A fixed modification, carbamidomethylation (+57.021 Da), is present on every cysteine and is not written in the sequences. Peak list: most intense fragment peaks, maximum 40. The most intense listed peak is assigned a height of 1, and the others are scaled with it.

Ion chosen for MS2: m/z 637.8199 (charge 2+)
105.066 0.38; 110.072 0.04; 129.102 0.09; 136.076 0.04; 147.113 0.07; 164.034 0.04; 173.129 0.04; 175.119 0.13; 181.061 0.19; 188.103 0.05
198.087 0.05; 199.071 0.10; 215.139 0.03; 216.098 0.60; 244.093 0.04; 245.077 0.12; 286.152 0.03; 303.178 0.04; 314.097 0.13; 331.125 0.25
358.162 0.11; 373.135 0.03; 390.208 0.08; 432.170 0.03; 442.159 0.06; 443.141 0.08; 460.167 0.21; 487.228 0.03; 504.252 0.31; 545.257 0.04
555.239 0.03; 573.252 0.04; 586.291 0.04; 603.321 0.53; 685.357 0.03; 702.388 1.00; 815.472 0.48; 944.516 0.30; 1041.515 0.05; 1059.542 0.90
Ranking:
  SQDEIVVNSQR | firm, 99%
Modified residues: none
Calculated monoisotopic mass: 1273.6262 Da
Precursor mass error: -0.8 ppm
Source protein: Collagen alpha-1(XII) chain (col12a1b, A0A8M6YUY1)
Precursor neutral mass: 1273.625 Da
Order not shown by the fragments: S1-Q2
Labelled peaks:
105.066 0.38 ?; 110.072 0.04 ?; 129.102 0.09 ?; 136.076 0.04 ?; 147.113 0.07 ?; 164.034 0.04 ?; 173.129 0.04 ?; 175.119 0.13 y1; 181.061 0.19 ?; 188.103 0.05 a2
198.087 0.05 b2-H2O; 199.071 0.10 b2-NH3; 215.139 0.03 ?; 216.098 0.60 b2; 244.093 0.04 int QD; 245.077 0.12 int DE; 286.152 0.03 y2-NH3; 303.178 0.04 y2; 314.097 0.13 b3-NH3; 331.125 0.25 b3
358.162 0.11 int DEI; 373.135 0.03 int QDE; 390.208 0.08 y3; 432.170 0.03 a4; 442.159 0.06 b4-H2O; 443.141 0.08 b4-NH3; 460.167 0.21 b4; 487.228 0.03 y4-NH3; 504.252 0.31 y4; 545.257 0.04 a5
555.239 0.03 b5-H2O; 573.252 0.04 b5; 586.291 0.04 y5-NH3; 603.321 0.53 y5; 685.357 0.03 y6-NH3; 702.388 1.00 y6; 815.472 0.48 y7; 944.516 0.30 y8; 1041.515 0.05 ?; 1059.542 0.90 y9

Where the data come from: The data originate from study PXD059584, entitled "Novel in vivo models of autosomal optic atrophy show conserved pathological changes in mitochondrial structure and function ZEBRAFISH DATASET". Organism of origin: Danio rerio. Recorded for this sample: material: larval heads. Protease used: trypsin. The mass spectrometer was Q Exactive. The peak lists were processed by MaxQuant, which moves fragments of known charge to their 1+ m/z.